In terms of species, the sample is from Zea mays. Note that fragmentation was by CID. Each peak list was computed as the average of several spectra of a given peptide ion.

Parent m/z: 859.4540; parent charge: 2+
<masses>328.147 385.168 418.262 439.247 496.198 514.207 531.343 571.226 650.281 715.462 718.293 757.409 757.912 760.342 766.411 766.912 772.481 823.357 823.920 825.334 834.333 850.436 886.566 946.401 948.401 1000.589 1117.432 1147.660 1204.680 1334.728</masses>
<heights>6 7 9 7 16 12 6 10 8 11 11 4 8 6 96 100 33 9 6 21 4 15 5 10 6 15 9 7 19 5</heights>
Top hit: ADPTEGFDIGAILSIAK (99%)
Chemical formula: C77H124N18O26
Monoisotopic mass: 1716.8934 Da
Stretches of unproven order: P3-T4, D8-I9, A11-I12, S14-K17
Peak labels: 766.912 is y15²⁺+i, 766.411 is y15²⁺, 772.481 is y8, 1204.680 is y12, 496.198 is b5-H2O, 1000.589 is y10, 850.436 is p-H2O²⁺, 514.207 is b5, 715.462 is y7, 718.293 is b7, 946.401 is b9, 571.226 is b6, 418.262 is y4, 1147.660 is y11, 385.168 is b4, 531.343 is y5, 823.920 is y16²⁺, 328.147 is int(PTE), 757.409 is y15-H2O²⁺